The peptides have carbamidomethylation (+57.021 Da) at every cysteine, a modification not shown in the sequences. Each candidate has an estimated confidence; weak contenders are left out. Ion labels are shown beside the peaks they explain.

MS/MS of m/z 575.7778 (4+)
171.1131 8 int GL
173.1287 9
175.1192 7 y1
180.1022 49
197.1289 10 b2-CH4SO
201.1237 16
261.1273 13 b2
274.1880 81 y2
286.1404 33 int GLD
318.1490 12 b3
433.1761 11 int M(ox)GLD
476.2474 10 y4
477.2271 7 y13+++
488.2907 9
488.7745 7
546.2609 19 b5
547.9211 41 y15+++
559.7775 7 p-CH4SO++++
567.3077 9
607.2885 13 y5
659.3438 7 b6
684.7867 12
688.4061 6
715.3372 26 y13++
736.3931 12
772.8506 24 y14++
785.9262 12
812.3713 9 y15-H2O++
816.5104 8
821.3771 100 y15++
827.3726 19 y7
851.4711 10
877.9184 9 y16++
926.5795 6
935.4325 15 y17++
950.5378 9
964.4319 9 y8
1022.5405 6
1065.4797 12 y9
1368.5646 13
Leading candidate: IM(ox)GLDLPDGGHLTHGYMSDVR (confidence 99%)
PTMs: oxidation on M2; Theoretical neutral mass: 2299.0725 Da; Matched intensity: 72%; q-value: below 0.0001; Protein match: Serine hydroxymethyltransferase (Shmt2, G3HW36); Observed mass: 2299.082 Da

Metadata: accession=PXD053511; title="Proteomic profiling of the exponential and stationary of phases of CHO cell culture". Source organism: Cricetulus griseus. Recorded for this sample: strain: CHO-K1GS (non-antibody producing); material: cell pellet; medium: CD FortiCHO with 4 mM L-glutamine; treatment: cycloheximide before harvest; dose: 100 µg/ml for 5 min; time: 96 h (exponential phase). The digest was prepared with trypsin. The instrument was Orbitrap Eclipse, and the fragmentation method was HCD.